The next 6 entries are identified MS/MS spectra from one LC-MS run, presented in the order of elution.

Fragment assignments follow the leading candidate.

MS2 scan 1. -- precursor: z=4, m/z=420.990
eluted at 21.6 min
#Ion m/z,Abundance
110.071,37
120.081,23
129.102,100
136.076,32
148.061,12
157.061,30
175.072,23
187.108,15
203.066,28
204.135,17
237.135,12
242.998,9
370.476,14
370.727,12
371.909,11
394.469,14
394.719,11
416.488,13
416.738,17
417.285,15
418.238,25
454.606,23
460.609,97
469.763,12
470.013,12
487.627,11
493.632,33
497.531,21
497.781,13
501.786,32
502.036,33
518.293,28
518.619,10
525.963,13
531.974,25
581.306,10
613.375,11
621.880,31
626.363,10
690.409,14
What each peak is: 204.135 (y2); 518.293 (y5); 371.909 (y10+++); 621.880 (y11++); 690.409 (y12++); 460.609 (y12+++); 493.632 (y13+++); 370.476 (y13++++); 531.974 (y14+++); 203.066 (b2); 129.102 (y1-H2O); 187.108 (y2-NH3); 175.072 (a2); 416.488 (p-H2O++++); 416.738 (p-NH3++++); 237.135 (VH internal); 110.071 (immonium H); 370.727 (y13++++ iso1)
Peptide candidates:
  SDVHEVRKVLGEKGK	99%

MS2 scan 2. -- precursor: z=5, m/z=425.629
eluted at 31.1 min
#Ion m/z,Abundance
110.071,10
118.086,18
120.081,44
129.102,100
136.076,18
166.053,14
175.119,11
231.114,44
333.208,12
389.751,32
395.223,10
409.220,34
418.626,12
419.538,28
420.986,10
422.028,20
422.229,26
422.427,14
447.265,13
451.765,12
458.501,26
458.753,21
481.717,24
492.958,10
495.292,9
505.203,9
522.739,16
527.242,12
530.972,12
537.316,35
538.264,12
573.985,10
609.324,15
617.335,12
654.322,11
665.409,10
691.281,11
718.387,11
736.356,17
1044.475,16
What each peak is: 175.119 (y1); 409.220 (y3); 537.316 (y4); 665.409 (y5); 333.208 (y5++); 389.751 (y6++); 447.265 (y7++); 492.958 (y12+++); 530.972 (y13+++); 573.985 (y14+++); 495.292 (y8-NH3++); 422.028 (p-H2O^5); 422.229 (p-NH3^5); 120.081 (immonium F); 136.076 (immonium Y); 422.427 (p-NH3^5 iso1)
Peptide candidates:
  QFEENGRKEIDIKKYAR	99%

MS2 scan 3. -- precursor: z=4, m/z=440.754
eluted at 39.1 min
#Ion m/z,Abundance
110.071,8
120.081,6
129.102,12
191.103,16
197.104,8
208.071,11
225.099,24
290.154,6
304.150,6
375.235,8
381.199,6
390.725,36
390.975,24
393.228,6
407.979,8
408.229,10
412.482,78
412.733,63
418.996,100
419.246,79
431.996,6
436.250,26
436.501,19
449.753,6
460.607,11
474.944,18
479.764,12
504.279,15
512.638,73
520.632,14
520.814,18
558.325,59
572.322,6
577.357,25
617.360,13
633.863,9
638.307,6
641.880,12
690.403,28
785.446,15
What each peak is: 375.235 (y3); 504.279 (y4); 617.360 (y5); 785.446 (y7); 393.228 (y7++); 520.814 (y9++); 577.357 (y10++); 641.880 (y11++); 690.403 (y12++); 460.607 (y12+++); 512.638 (y13+++); 558.325 (y14+++); 418.996 (y14++++); 225.099 (b2); 381.199 (b3); 191.103 (b3++); 304.150 (b5++); 572.322 (b10++); 479.764 (b8-NH3++); 197.104 (a2); 436.250 (p-H2O++++); 436.501 (p-NH3++++); 110.071 (immonium H); 419.246 (y14++++ iso1)
Peptide candidates:
  SHRPELVRPALERSL	99%

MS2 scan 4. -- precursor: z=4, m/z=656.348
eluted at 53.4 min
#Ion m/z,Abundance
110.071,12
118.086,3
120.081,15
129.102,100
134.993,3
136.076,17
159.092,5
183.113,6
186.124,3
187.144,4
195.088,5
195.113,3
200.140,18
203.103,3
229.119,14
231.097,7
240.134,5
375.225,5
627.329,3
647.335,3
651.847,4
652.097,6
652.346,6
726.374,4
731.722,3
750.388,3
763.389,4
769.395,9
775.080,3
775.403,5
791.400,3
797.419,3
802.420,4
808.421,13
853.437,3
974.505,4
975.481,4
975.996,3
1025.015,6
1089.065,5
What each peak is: 118.086 (y1); 375.225 (y3); 791.400 (y13++); 731.722 (y18+++); 808.421 (y20+++); 200.140 (b2); 229.119 (y2-H2O); 183.113 (b2-NH3); 651.847 (p-H2O++++); 652.097 (p-NH3++++); 652.346 (p-NH3++++ iso1)
Peptide candidates:
  AKTEIEKLQMKEMTCRDIVKEV	90%

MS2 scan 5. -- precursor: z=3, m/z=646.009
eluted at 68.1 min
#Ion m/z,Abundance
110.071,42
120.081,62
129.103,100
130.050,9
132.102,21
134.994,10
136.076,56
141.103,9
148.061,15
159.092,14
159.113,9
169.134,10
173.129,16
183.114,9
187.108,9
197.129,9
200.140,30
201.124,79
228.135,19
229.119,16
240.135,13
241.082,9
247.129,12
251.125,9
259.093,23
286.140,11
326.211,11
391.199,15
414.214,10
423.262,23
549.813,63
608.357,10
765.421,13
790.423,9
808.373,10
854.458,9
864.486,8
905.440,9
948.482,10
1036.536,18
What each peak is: 132.102 (y1); 326.211 (y3); 423.262 (y4); 790.423 (y14++); 854.458 (y16++); 229.119 (b2); 286.140 (b3); 201.124 (a2); 110.071 (immonium H); 136.076 (immonium Y)
Peptide candidates:
  DIGAALDTIQYSKHPPPL	90%

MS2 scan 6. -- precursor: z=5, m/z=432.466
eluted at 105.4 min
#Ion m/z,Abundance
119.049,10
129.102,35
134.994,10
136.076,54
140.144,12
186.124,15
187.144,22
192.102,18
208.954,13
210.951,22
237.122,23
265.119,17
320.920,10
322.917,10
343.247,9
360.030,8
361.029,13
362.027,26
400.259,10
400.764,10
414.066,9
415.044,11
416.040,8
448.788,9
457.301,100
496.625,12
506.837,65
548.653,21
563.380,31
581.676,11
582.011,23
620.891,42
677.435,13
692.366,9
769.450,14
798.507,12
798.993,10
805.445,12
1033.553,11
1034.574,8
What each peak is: 343.247 (y5++); 400.764 (y6++); 457.301 (y7++); 506.837 (y8++); 563.380 (y9++); 620.891 (y10++); 677.435 (y11++); 798.507 (y13++); 265.119 (b2); 692.366 (b6); 805.445 (b7); 1033.553 (b9); 581.676 (b15+++); 448.788 (y7-NH3++); 237.122 (a2); 186.124 (GK internal); 400.259 (TIGK internal); 136.076 (immonium Y); 582.011 (b15+++ iso1)
Peptide candidates:
  YTIGKEIIDLVLDRIRKL	99%

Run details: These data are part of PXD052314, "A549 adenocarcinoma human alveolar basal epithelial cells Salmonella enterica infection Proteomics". The study's record names Escherichia coli and Homo sapiens. A549 cells infected with Salmonella enterica; MAPP proteasome-peptide isolation, proteasome pull-down and whole-cell extract; trypsin digestion for shotgun; label-free LC-MS/MS on Orbitrap Exploris 480. Conditions of this sample: strain: A549; material: cells. A protease was not used on the sample before the peptides were measured. Run on Orbitrap Exploris 480, fragmented with HCD.